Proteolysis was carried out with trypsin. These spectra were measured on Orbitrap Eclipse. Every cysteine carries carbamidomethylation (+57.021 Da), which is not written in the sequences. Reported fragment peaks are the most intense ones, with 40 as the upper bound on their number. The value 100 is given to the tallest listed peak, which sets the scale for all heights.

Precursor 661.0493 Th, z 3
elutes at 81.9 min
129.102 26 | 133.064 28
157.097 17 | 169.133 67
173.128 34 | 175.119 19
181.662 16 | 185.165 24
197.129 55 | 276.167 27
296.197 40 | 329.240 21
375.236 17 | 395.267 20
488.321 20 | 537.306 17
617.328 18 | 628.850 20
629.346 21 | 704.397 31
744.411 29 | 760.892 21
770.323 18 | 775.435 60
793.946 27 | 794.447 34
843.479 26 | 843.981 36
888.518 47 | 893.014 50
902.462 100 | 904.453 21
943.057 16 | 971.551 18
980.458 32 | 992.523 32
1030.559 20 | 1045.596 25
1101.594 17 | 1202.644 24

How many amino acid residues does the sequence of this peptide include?
19 amino acid residues.

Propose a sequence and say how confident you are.
- PVVVVATLTAKPESVDTVR	99%

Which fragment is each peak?
a2 (169.13); y1 (175.12); b2 (197.13); b3 (296.20); y3 (375.24); b4 (395.27); y14²⁺ (744.41); y15²⁺ (793.95); y15²⁺ isotope (794.45); y16²⁺ (843.48); y16²⁺ isotope (843.98); y17²⁺ (893.01); y8 (902.46); y9 (1030.56); y10 (1101.59); y11 (1202.64)
Likely also present: SPTM(+15.99)LATDLSLR (2+, m/z 660.85): y4 (488.32); y6 (704.40); y7 (775.44); y8 (888.52)